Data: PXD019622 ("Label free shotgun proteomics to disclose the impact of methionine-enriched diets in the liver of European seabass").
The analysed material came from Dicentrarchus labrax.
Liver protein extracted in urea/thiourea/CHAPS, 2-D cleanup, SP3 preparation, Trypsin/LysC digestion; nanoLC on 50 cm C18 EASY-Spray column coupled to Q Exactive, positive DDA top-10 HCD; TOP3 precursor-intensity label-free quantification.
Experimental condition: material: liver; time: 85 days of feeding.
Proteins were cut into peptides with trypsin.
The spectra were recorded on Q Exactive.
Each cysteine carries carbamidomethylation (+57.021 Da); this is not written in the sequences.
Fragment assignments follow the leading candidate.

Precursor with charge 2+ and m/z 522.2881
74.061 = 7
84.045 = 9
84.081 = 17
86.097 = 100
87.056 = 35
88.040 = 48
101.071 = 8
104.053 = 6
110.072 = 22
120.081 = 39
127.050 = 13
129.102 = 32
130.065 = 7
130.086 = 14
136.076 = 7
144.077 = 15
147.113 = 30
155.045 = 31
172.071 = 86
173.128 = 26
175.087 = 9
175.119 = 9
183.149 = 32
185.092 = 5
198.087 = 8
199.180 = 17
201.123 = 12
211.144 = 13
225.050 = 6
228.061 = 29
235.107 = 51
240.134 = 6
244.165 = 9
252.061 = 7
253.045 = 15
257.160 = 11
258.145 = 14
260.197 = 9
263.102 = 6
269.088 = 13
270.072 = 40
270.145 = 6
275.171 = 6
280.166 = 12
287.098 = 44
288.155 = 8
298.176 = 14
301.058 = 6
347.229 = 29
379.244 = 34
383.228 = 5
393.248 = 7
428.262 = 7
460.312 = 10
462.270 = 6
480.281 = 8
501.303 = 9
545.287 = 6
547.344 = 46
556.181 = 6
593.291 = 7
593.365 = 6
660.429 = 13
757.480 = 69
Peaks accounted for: 86.097 L/I immonium, 172.071 b2, 757.480 y7, 88.040 D immonium, 547.344 y5, 287.098 b3, 270.072 b3-NH3, 87.056 a1, 379.244 y7++, 129.102 y1-H2O, 183.149 internal-PI-CO, 155.045 b2-NH3, 147.113 y1, 347.229 y3, 173.128 internal-IS-CO, 84.081 K-NH3 immonium, 144.077 a2, 130.086 y1-NH3, 298.176 internal-PIS, 660.429 y6, 269.088 b3-H2O, 211.144 internal-PI, 201.123 internal-IS, 280.166 internal-PIS-H2O, 460.312 y4, 260.197 y2, 288.155 internal-SIS, 270.145 internal-SIS-H2O
Best hit: NGDPISISLK [very high]
Modified residues: none
Chemical formula: C45H78N12O16
Bonds covered: 8 of 9
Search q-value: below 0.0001
Protein match: Coronin (coro1ca, A0A8P4KB27)
Position in protein: 1139-1148
Observed mass: 1042.562 Da
Residues whose order the peaks leave open: N1-G2